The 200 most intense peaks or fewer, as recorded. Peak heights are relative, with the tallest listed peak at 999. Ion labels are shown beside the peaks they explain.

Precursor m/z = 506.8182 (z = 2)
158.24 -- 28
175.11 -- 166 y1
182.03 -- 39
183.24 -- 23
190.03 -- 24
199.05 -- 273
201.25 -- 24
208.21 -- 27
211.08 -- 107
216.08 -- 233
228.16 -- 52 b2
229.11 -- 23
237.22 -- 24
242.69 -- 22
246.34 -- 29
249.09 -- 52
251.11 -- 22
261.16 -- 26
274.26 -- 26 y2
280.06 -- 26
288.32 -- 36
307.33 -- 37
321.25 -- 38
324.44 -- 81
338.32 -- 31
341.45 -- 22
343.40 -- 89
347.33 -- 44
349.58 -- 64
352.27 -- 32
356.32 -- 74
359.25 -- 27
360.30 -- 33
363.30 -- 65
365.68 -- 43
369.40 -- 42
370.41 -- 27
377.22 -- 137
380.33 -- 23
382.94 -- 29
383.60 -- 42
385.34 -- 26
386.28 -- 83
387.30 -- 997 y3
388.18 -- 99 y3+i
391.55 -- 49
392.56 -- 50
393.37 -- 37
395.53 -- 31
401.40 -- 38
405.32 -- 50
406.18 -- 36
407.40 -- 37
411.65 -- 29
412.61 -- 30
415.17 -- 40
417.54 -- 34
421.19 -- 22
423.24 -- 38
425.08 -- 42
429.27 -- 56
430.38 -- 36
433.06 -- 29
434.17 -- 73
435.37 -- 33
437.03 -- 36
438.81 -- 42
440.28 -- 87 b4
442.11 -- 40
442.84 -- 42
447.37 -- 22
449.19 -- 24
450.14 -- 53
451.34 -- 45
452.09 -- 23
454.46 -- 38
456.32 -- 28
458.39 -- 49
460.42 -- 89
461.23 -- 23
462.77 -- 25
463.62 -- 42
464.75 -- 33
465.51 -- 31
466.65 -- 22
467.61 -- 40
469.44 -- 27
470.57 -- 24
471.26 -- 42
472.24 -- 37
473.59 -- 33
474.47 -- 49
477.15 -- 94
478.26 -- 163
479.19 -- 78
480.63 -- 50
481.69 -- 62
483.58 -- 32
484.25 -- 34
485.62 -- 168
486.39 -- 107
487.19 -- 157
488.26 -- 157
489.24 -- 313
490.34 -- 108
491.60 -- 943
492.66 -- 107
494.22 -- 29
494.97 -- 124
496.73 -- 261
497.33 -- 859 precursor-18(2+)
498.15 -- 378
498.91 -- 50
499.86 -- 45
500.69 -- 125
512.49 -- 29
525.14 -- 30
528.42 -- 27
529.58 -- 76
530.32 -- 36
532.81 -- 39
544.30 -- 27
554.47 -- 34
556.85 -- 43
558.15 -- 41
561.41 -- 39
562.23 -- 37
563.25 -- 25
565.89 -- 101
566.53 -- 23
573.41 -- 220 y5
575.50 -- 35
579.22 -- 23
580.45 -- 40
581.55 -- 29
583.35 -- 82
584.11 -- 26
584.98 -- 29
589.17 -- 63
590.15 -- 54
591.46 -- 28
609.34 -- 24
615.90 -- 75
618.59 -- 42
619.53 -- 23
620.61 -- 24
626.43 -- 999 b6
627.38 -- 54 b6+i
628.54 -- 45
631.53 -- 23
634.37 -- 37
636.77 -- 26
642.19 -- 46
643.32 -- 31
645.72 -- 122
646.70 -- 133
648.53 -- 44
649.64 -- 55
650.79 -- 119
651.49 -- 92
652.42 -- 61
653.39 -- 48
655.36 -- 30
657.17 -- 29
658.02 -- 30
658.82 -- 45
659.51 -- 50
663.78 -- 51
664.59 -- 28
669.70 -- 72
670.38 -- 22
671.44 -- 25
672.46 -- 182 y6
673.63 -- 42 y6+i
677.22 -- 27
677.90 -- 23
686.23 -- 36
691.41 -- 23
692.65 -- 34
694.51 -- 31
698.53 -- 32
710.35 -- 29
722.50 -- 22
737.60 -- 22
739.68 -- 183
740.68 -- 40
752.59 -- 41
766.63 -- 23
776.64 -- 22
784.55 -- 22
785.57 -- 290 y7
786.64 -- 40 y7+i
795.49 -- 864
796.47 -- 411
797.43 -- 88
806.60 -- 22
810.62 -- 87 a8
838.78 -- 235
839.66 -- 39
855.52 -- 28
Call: ARLVADLVR (99%)
Modified residues: none | Molecular formula: C44H81N15O12 | Calculated monoisotopic mass: 1011.6189 Da | Precursor error: +2.9 ppm | Share of listed intensity explained: 26% | Bonds covered: 6 of 8 | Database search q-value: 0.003 | Species: Acidithiobacillus caldus | Measured neutral mass: 1011.622 Da | Residues whose order the peaks leave open: A1-R2, A5-D6

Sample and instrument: Species sampled: Acidithiobacillus caldus. Acetone-precipitated proteins dissolved in urea/thiourea, reduced with DTT, alkylated with iodoacetamide, digested with LysC then trypsin, desalted on STAGE tips; nano-LC with a 180 min gradient, Orbitrap MS/MS, positive mode, data-dependent acquisition. Sample conditions: strain: DSM 8584; genome: GCF_000175575.2; setting: axenic continuous culture, 38 °C; medium: Mackintosh basal salt medium with 5 mM potassium tetrathionate, pH 2.0. Digestion was done with trypsin. Instrument: LTQ Orbitrap Elite (fragmentation by CID). Expect fragment mass errors of up to 0.5 m/z.